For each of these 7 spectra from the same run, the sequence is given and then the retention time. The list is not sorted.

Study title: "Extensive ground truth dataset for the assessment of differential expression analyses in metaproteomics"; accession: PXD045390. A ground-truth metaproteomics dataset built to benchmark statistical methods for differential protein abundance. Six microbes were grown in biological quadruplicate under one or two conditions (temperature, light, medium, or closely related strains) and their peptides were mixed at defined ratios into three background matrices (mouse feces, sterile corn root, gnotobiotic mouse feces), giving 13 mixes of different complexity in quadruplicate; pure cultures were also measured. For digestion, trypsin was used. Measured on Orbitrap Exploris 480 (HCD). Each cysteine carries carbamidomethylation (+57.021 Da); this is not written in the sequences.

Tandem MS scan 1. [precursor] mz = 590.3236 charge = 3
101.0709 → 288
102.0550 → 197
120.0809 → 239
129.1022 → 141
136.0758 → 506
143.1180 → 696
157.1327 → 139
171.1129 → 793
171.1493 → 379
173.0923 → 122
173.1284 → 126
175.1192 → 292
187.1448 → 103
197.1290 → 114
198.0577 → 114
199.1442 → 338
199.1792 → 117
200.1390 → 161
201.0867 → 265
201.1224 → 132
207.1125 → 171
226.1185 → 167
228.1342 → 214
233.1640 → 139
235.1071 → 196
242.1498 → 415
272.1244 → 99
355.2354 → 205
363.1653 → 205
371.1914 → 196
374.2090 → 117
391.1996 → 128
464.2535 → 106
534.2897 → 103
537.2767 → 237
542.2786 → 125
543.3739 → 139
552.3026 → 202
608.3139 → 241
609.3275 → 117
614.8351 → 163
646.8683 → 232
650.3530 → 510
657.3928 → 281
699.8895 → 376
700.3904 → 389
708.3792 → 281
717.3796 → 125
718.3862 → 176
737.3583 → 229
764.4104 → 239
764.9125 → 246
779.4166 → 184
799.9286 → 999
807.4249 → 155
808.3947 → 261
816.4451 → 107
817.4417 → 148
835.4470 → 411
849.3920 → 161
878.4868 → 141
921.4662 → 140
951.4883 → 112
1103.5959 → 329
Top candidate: VAAEVAAEQIEDLVRR
Match confidence: 0.99
Not ruled out: none
Assigned peaks:
101.0709 → 288 [immonium Q]
102.0550 → 197 [immonium E]
120.0809 → 239 [unassigned]
129.1022 → 141 [unassigned]
136.0758 → 506 [unassigned]
143.1180 → 696 [a2+]
157.1327 → 139 [unassigned]
171.1129 → 793 [b2+]
171.1493 → 379 [unassigned]
173.0923 → 122 [unassigned]
173.1284 → 126 [unassigned]
175.1192 → 292 [y1+]
187.1448 → 103 [unassigned]
197.1290 → 114 [unassigned]
198.0577 → 114 [unassigned]
199.1442 → 338 [unassigned]
199.1792 → 117 [unassigned]
200.1390 → 161 [unassigned]
201.0867 → 265 [unassigned]
201.1224 → 132 [unassigned]
207.1125 → 171 [unassigned]
226.1185 → 167 [unassigned]
228.1342 → 214 [unassigned]
233.1640 → 139 [unassigned]
235.1071 → 196 [unassigned]
242.1498 → 415 [b3+]
272.1244 → 99 [internal-AAE]
355.2354 → 205 [unassigned]
363.1653 → 205 [unassigned]
371.1914 → 196 [b4+]
374.2090 → 117 [unassigned]
391.1996 → 128 [unassigned]
464.2535 → 106 [unassigned]
534.2897 → 103 [unassigned]
537.2767 → 237 [unassigned]
542.2786 → 125 [unassigned]
543.3739 → 139 [y4+]
552.3026 → 202 [unassigned]
608.3139 → 241 [unassigned]
609.3275 → 117 [unassigned]
614.8351 → 163 [y10++]
646.8683 → 232 [unassigned]
650.3530 → 510 [y11++]
657.3928 → 281 [unassigned]
699.8895 → 376 [y12++]
700.3904 → 389 [y12++ iso1]
708.3792 → 281 [unassigned]
717.3796 → 125 [unassigned]
718.3862 → 176 [unassigned]
737.3583 → 229 [unassigned]
764.4104 → 239 [y13++]
764.9125 → 246 [y13++ iso1]
779.4166 → 184 [unassigned]
799.9286 → 999 [y14++]
807.4249 → 155 [unassigned]
808.3947 → 261 [unassigned]
816.4451 → 107 [unassigned]
817.4417 → 148 [unassigned]
835.4470 → 411 [y15++]
849.3920 → 161 [unassigned]
878.4868 → 141 [unassigned]
921.4662 → 140 [unassigned]
951.4883 → 112 [unassigned]
1103.5959 → 329 [unassigned]
Probable second peptide in the scan: VVIQLLPQVAPEHVAR (3+, m/z 590.35): b2+ 199.1442, y6+ 708.3792, y7+ 779.4166, y8+ 878.4868, y10+ 1103.5959
Recorded at 98.7 min

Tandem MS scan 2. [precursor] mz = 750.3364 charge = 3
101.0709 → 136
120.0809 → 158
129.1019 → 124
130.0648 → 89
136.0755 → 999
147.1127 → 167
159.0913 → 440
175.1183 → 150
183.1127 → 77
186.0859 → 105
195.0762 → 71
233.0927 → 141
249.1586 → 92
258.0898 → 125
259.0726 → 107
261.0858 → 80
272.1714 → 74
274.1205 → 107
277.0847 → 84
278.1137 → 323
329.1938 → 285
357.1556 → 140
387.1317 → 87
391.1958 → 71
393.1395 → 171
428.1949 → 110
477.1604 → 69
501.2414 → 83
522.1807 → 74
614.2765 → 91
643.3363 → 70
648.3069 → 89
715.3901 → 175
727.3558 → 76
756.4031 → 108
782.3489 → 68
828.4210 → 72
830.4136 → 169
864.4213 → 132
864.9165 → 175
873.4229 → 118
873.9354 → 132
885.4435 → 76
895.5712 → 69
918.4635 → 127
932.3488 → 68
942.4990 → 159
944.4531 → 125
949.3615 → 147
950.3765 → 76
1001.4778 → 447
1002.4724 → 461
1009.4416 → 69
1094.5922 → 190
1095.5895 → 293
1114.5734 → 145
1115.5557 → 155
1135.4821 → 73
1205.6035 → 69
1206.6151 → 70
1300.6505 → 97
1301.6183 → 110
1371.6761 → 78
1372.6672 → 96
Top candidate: YNDEPCVAWLGNDGAGHFVK
Match confidence: 0.99
Not ruled out: none
Assigned peaks:
101.0709 → 136 [unassigned]
120.0809 → 158 [immonium F]
129.1019 → 124 [y1-H2O+]
130.0648 → 89 [unassigned]
136.0755 → 999 [immonium Y]
147.1127 → 167 [y1+]
159.0913 → 440 [immonium W]
175.1183 → 150 [unassigned]
183.1127 → 77 [unassigned]
186.0859 → 105 [internal-GAG]
195.0762 → 71 [unassigned]
233.0927 → 141 [unassigned]
249.1586 → 92 [unassigned]
258.0898 → 125 [internal-PC]
259.0726 → 107 [unassigned]
261.0858 → 80 [b2-NH3+]
272.1714 → 74 [unassigned]
274.1205 → 107 [unassigned]
277.0847 → 84 [unassigned]
278.1137 → 323 [b2+]
329.1938 → 285 [unassigned]
357.1556 → 140 [internal-PCV]
387.1317 → 87 [internal-EPC]
391.1958 → 71 [unassigned]
393.1395 → 171 [b3+]
428.1949 → 110 [internal-PCVA]
477.1604 → 69 [unassigned]
501.2414 → 83 [y10++]
522.1807 → 74 [b4+]
614.2765 → 91 [internal-PCVAW]
643.3363 → 70 [unassigned]
648.3069 → 89 [unassigned]
715.3901 → 175 [y7+]
727.3558 → 76 [y14-NH3++]
756.4031 → 108 [unassigned]
782.3489 → 68 [unassigned]
828.4210 → 72 [unassigned]
830.4136 → 169 [y8+]
864.4213 → 132 [y16++]
864.9165 → 175 [y16++ iso1]
873.4229 → 118 [unassigned]
873.9354 → 132 [unassigned]
885.4435 → 76 [unassigned]
895.5712 → 69 [unassigned]
918.4635 → 127 [unassigned]
932.3488 → 68 [b8-NH3+]
942.4990 → 159 [unassigned]
944.4531 → 125 [y9+]
949.3615 → 147 [b8+]
950.3765 → 76 [unassigned]
1001.4778 → 447 [y10+]
1002.4724 → 461 [y10+ iso1]
1009.4416 → 69 [unassigned]
1094.5922 → 190 [unassigned]
1095.5895 → 293 [unassigned]
1114.5734 → 145 [y11+]
1115.5557 → 155 [unassigned]
1135.4821 → 73 [unassigned]
1205.6035 → 69 [unassigned]
1206.6151 → 70 [unassigned]
1300.6505 → 97 [y12+]
1301.6183 → 110 [unassigned]
1371.6761 → 78 [y13+]
1372.6672 → 96 [unassigned]
Recorded at 96.4 min

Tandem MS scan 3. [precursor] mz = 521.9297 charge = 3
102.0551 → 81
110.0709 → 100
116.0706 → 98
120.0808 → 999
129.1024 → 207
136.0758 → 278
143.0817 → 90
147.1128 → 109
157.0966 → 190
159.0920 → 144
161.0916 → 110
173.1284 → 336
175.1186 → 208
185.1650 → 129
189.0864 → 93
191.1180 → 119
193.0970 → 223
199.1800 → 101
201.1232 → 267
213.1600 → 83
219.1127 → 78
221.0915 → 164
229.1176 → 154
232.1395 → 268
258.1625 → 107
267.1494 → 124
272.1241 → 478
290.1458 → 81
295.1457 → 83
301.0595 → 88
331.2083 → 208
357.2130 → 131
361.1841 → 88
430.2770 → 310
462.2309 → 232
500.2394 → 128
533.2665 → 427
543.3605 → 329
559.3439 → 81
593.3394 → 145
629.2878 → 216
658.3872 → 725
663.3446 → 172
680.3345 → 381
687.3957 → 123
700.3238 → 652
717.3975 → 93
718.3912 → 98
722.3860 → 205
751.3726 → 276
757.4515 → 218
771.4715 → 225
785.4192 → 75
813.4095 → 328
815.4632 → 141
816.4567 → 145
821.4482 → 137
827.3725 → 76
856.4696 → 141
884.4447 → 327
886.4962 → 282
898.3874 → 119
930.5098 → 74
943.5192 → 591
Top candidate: RDLDEALAFATEGR
Match confidence: 0.99
Not ruled out: none
Assigned peaks:
102.0551 → 81 [immonium E]
110.0709 → 100 [unassigned]
116.0706 → 98 [unassigned]
120.0808 → 999 [immonium F]
129.1024 → 207 [unassigned]
136.0758 → 278 [unassigned]
143.0817 → 90 [unassigned]
147.1128 → 109 [unassigned]
157.0966 → 190 [unassigned]
159.0920 → 144 [unassigned]
161.0916 → 110 [unassigned]
173.1284 → 336 [unassigned]
175.1186 → 208 [y1+]
185.1650 → 129 [unassigned]
189.0864 → 93 [unassigned]
191.1180 → 119 [unassigned]
193.0970 → 223 [unassigned]
199.1800 → 101 [unassigned]
201.1232 → 267 [unassigned]
213.1600 → 83 [unassigned]
219.1127 → 78 [unassigned]
221.0915 → 164 [unassigned]
229.1176 → 154 [unassigned]
232.1395 → 268 [y2+]
258.1625 → 107 [unassigned]
267.1494 → 124 [unassigned]
272.1241 → 478 [unassigned]
290.1458 → 81 [unassigned]
295.1457 → 83 [unassigned]
301.0595 → 88 [unassigned]
331.2083 → 208 [unassigned]
357.2130 → 131 [unassigned]
361.1841 → 88 [y3+]
430.2770 → 310 [unassigned]
462.2309 → 232 [y4+]
500.2394 → 128 [unassigned]
533.2665 → 427 [y5+]
543.3605 → 329 [unassigned]
559.3439 → 81 [unassigned]
593.3394 → 145 [unassigned]
629.2878 → 216 [b5+]
658.3872 → 725 [unassigned]
663.3446 → 172 [unassigned]
680.3345 → 381 [y6+]
687.3957 → 123 [unassigned]
700.3238 → 652 [b6+]
717.3975 → 93 [unassigned]
718.3912 → 98 [unassigned]
722.3860 → 205 [unassigned]
751.3726 → 276 [y7+]
757.4515 → 218 [unassigned]
771.4715 → 225 [unassigned]
785.4192 → 75 [unassigned]
813.4095 → 328 [b7+]
815.4632 → 141 [unassigned]
816.4567 → 145 [unassigned]
821.4482 → 137 [unassigned]
827.3725 → 76 [unassigned]
856.4696 → 141 [unassigned]
884.4447 → 327 [b8+]
886.4962 → 282 [unassigned]
898.3874 → 119 [unassigned]
930.5098 → 74 [unassigned]
943.5192 → 591 [unassigned]
Probable second peptide in the scan: VGDLDLVVGR (2+, m/z 521.80): b2+ 157.0966, b3+ 272.1241, y3+ 331.2083, y4+ 430.2770, y5+ 543.3605, y6+ 658.3872, y7+ 771.4715, y8+ 886.4962, y9+ 943.5192
Recorded at 85.4 min

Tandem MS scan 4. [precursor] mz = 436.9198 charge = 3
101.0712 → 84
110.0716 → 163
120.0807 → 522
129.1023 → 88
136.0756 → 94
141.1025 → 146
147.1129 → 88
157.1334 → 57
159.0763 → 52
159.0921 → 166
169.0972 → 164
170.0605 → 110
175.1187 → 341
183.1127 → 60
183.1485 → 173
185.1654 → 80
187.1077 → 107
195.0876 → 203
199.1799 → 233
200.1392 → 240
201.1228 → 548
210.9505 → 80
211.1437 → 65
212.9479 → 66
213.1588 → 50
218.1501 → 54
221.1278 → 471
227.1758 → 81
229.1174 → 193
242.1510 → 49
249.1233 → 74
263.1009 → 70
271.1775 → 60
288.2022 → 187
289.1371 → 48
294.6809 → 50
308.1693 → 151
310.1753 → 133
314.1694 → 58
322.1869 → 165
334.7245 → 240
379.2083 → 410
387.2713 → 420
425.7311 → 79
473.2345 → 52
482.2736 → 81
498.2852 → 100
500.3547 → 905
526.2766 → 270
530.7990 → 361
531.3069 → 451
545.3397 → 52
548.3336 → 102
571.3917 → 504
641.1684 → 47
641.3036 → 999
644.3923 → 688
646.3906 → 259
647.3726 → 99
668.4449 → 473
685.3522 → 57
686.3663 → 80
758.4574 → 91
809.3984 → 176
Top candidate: HGIAFDPALVIR
Match confidence: 0.99
Not ruled out: none
Assigned peaks:
101.0712 → 84 [unassigned]
110.0716 → 163 [immonium H]
120.0807 → 522 [immonium F]
129.1023 → 88 [unassigned]
136.0756 → 94 [unassigned]
141.1025 → 146 [internal-PA-CO]
147.1129 → 88 [unassigned]
157.1334 → 57 [unassigned]
159.0763 → 52 [unassigned]
159.0921 → 166 [unassigned]
169.0972 → 164 [internal-PA]
170.0605 → 110 [unassigned]
175.1187 → 341 [y1+]
183.1127 → 60 [unassigned]
183.1485 → 173 [unassigned]
185.1654 → 80 [internal-LV-CO]
187.1077 → 107 [unassigned]
195.0876 → 203 [b2+]
199.1799 → 233 [unassigned]
200.1392 → 240 [unassigned]
201.1228 → 548 [unassigned]
210.9505 → 80 [unassigned]
211.1437 → 65 [unassigned]
212.9479 → 66 [unassigned]
213.1588 → 50 [internal-LV]
218.1501 → 54 [unassigned]
221.1278 → 471 [unassigned]
227.1758 → 81 [unassigned]
229.1174 → 193 [unassigned]
242.1510 → 49 [internal-GIA]
249.1233 → 74 [unassigned]
263.1009 → 70 [internal-FD]
271.1775 → 60 [y2-NH3+]
288.2022 → 187 [y2+]
289.1371 → 48 [unassigned]
294.6809 → 50 [unassigned]
308.1693 → 151 [b3+]
310.1753 → 133 [unassigned]
314.1694 → 58 [unassigned]
322.1869 → 165 [unassigned]
334.7245 → 240 [y6++]
379.2083 → 410 [b4+]
387.2713 → 420 [y3+]
425.7311 → 79 [unassigned]
473.2345 → 52 [unassigned]
482.2736 → 81 [unassigned]
498.2852 → 100 [a5+]
500.3547 → 905 [y4+]
526.2766 → 270 [b5+]
530.7990 → 361 [unassigned]
531.3069 → 451 [unassigned]
545.3397 → 52 [unassigned]
548.3336 → 102 [unassigned]
571.3917 → 504 [y5+]
641.1684 → 47 [unassigned]
641.3036 → 999 [b6+]
644.3923 → 688 [unassigned]
646.3906 → 259 [unassigned]
647.3726 → 99 [unassigned]
668.4449 → 473 [y6+]
685.3522 → 57 [unassigned]
686.3663 → 80 [unassigned]
758.4574 → 91 [unassigned]
809.3984 → 176 [b8+]
Recorded at 92.9 min

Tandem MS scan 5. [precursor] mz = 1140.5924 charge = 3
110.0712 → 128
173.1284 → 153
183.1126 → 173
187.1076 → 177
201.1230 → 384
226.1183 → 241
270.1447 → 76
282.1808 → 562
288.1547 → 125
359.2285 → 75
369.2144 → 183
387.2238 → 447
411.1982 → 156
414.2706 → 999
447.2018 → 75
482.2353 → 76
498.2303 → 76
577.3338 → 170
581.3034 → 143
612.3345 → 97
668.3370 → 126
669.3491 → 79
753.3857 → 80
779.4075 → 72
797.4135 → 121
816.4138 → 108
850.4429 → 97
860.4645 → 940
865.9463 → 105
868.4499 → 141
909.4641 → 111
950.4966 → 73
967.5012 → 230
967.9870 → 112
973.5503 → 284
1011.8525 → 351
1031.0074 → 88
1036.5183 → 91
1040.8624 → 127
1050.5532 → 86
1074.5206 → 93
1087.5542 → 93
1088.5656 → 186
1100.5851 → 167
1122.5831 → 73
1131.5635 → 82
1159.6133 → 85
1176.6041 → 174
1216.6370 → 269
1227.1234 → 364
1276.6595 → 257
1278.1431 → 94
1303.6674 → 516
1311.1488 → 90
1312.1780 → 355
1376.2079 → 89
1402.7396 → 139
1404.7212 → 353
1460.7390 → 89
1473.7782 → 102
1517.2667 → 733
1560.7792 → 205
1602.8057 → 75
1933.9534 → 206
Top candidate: VTVSPQGQAVTAPLHPYAEAVSGADIPWYPGLK
Match confidence: 0.99
Not ruled out: none
Assigned peaks:
110.0712 → 128 [immonium H]
173.1284 → 153 [a2+]
183.1126 → 173 [b2-H2O+]
187.1076 → 177 [internal-VS]
201.1230 → 384 [b2+]
226.1183 → 241 [internal-PQ]
270.1447 → 76 [internal-TAP]
282.1808 → 562 [b3-H2O+]
288.1547 → 125 [internal-TVS]
359.2285 → 75 [a4+]
369.2144 → 183 [b4-H2O+]
387.2238 → 447 [b4+]
411.1982 → 156 [internal-PQGQ]
414.2706 → 999 [y4+]
447.2018 → 75 [internal-PWY]
482.2353 → 76 [internal-PQGQA]
498.2303 → 76 [unassigned]
577.3338 → 170 [y5+]
581.3034 → 143 [internal-PQGQAV]
612.3345 → 97 [b6+]
668.3370 → 126 [unassigned]
669.3491 → 79 [b7+]
753.3857 → 80 [unassigned]
779.4075 → 72 [b8-H2O+]
797.4135 → 121 [b8+]
816.4138 → 108 [unassigned]
850.4429 → 97 [b9-H2O+]
860.4645 → 940 [y7+]
865.9463 → 105 [unassigned]
868.4499 → 141 [b9+]
909.4641 → 111 [unassigned]
950.4966 → 73 [b10-NH3+]
967.5012 → 230 [unassigned]
967.9870 → 112 [unassigned]
973.5503 → 284 [y8+]
1011.8525 → 351 [unassigned]
1031.0074 → 88 [unassigned]
1036.5183 → 91 [unassigned]
1040.8624 → 127 [y30+++]
1050.5532 → 86 [b11-H2O+]
1074.5206 → 93 [unassigned]
1087.5542 → 93 [unassigned]
1088.5656 → 186 [y9+]
1100.5851 → 167 [unassigned]
1122.5831 → 73 [b12-NH3+]
1131.5635 → 82 [unassigned]
1159.6133 → 85 [y10+]
1176.6041 → 174 [y22++]
1216.6370 → 269 [y11+]
1227.1234 → 364 [y23++]
1276.6595 → 257 [y24++]
1278.1431 → 94 [unassigned]
1303.6674 → 516 [y12+]
1311.1488 → 90 [unassigned]
1312.1780 → 355 [y25++]
1376.2079 → 89 [y26++]
1402.7396 → 139 [y13+]
1404.7212 → 353 [y27++]
1460.7390 → 89 [unassigned]
1473.7782 → 102 [y14+]
1517.2667 → 733 [y29++]
1560.7792 → 205 [y30++]
1602.8057 → 75 [y15+]
1933.9534 → 206 [y18+]
Recorded at 116.8 min

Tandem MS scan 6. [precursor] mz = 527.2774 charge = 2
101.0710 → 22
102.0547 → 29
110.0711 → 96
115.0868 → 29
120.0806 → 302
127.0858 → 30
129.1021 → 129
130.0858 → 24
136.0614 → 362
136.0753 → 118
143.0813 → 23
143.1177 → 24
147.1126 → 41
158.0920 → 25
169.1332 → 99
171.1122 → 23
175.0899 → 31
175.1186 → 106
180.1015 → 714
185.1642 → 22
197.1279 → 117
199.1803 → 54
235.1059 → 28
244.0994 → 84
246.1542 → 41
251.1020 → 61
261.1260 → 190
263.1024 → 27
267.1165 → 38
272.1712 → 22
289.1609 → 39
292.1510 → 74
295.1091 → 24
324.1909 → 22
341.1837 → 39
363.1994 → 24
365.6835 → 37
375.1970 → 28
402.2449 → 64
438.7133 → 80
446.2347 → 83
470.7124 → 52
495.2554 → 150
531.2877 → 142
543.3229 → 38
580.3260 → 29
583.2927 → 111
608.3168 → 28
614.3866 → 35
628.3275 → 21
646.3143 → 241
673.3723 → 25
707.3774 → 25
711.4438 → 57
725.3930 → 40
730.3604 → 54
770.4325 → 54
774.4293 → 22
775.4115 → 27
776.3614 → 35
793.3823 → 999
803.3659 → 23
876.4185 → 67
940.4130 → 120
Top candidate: [-17.0265]-QVLFHAEAR
Match confidence: 0.99
Not ruled out: none
Assigned peaks:
101.0710 → 22 [immonium Q]
102.0547 → 29 [immonium E]
110.0711 → 96 [immonium H]
115.0868 → 29 [unassigned]
120.0806 → 302 [immonium F]
127.0858 → 30 [unassigned]
129.1021 → 129 [unassigned]
130.0858 → 24 [unassigned]
136.0614 → 362 [unassigned]
136.0753 → 118 [unassigned]
143.0813 → 23 [unassigned]
143.1177 → 24 [unassigned]
147.1126 → 41 [unassigned]
158.0920 → 25 [y1-NH3+]
169.1332 → 99 [unassigned]
171.1122 → 23 [unassigned]
175.0899 → 31 [unassigned]
175.1186 → 106 [y1+]
180.1015 → 714 [unassigned]
185.1642 → 22 [unassigned]
197.1279 → 117 [unassigned]
199.1803 → 54 [unassigned]
235.1059 → 28 [unassigned]
244.0994 → 84 [unassigned]
246.1542 → 41 [y2+]
251.1020 → 61 [unassigned]
261.1260 → 190 [unassigned]
263.1024 → 27 [unassigned]
267.1165 → 38 [unassigned]
272.1712 → 22 [unassigned]
289.1609 → 39 [unassigned]
292.1510 → 74 [y5++]
295.1091 → 24 [unassigned]
324.1909 → 22 [b3+]
341.1837 → 39 [unassigned]
363.1994 → 24 [unassigned]
365.6835 → 37 [y6++]
375.1970 → 28 [y3+]
402.2449 → 64 [unassigned]
438.7133 → 80 [unassigned]
446.2347 → 83 [y4+]
470.7124 → 52 [unassigned]
495.2554 → 150 [unassigned]
531.2877 → 142 [unassigned]
543.3229 → 38 [unassigned]
580.3260 → 29 [a5+]
583.2927 → 111 [y5+]
608.3168 → 28 [b5+]
614.3866 → 35 [unassigned]
628.3275 → 21 [unassigned]
646.3143 → 241 [unassigned]
673.3723 → 25 [unassigned]
707.3774 → 25 [unassigned]
711.4438 → 57 [unassigned]
725.3930 → 40 [unassigned]
730.3604 → 54 [y6+]
770.4325 → 54 [unassigned]
774.4293 → 22 [unassigned]
775.4115 → 27 [unassigned]
776.3614 → 35 [unassigned]
793.3823 → 999 [unassigned]
803.3659 → 23 [unassigned]
876.4185 → 67 [unassigned]
940.4130 → 120 [unassigned]
Probable second peptide in the scan: LM[+15.9949]FDELNR (2+, m/z 527.25): b2+ 261.1260, y2+ 289.1609, y3+ 402.2449, y4+ 531.2877, y5+ 646.3143, y6+ 793.3823, y7+ 940.4130
Recorded at 72.3 min

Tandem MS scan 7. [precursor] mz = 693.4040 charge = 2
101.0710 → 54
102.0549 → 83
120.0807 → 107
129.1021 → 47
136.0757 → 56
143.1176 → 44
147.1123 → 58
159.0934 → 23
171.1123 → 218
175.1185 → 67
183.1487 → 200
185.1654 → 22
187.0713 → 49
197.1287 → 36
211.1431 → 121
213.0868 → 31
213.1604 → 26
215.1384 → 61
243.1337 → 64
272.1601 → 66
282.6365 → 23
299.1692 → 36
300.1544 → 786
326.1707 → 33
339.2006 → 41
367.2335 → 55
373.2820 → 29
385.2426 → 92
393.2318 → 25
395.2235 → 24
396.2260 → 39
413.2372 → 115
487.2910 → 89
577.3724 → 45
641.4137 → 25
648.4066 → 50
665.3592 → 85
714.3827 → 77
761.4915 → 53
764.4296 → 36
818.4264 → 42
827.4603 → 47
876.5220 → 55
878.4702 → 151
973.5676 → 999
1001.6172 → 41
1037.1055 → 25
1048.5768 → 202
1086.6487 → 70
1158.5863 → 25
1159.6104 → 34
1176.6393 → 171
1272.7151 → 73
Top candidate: LGELPDLAGFLLK
Match confidence: 0.99
Not ruled out: none
Assigned peaks:
101.0710 → 54 [unassigned]
102.0549 → 83 [immonium E]
120.0807 → 107 [immonium F]
129.1021 → 47 [y1-H2O+]
136.0757 → 56 [unassigned]
143.1176 → 44 [a2+]
147.1123 → 58 [y1+]
159.0934 → 23 [unassigned]
171.1123 → 218 [b2+]
175.1185 → 67 [unassigned]
183.1487 → 200 [internal-LP-CO]
185.1654 → 22 [unassigned]
187.0713 → 49 [internal-GE]
197.1287 → 36 [unassigned]
211.1431 → 121 [internal-LP]
213.0868 → 31 [internal-PD]
213.1604 → 26 [unassigned]
215.1384 → 61 [internal-EL-CO]
243.1337 → 64 [internal-EL]
272.1601 → 66 [a3+]
282.6365 → 23 [unassigned]
299.1692 → 36 [unassigned]
300.1544 → 786 [b3+]
326.1707 → 33 [internal-LPD]
339.2006 → 41 [unassigned]
367.2335 → 55 [unassigned]
373.2820 → 29 [y3+]
385.2426 → 92 [a4+]
393.2318 → 25 [unassigned]
395.2235 → 24 [b4-H2O+]
396.2260 → 39 [unassigned]
413.2372 → 115 [b4+]
487.2910 → 89 [y9++]
577.3724 → 45 [y5+]
641.4137 → 25 [unassigned]
648.4066 → 50 [y6+]
665.3592 → 85 [unassigned]
714.3827 → 77 [unassigned]
761.4915 → 53 [y7+]
764.4296 → 36 [unassigned]
818.4264 → 42 [unassigned]
827.4603 → 47 [unassigned]
876.5220 → 55 [y8+]
878.4702 → 151 [unassigned]
973.5676 → 999 [y9+]
1001.6172 → 41 [unassigned]
1037.1055 → 25 [unassigned]
1048.5768 → 202 [unassigned]
1086.6487 → 70 [y10+]
1158.5863 → 25 [unassigned]
1159.6104 → 34 [unassigned]
1176.6393 → 171 [unassigned]
1272.7151 → 73 [y12+]
Recorded at 125.9 min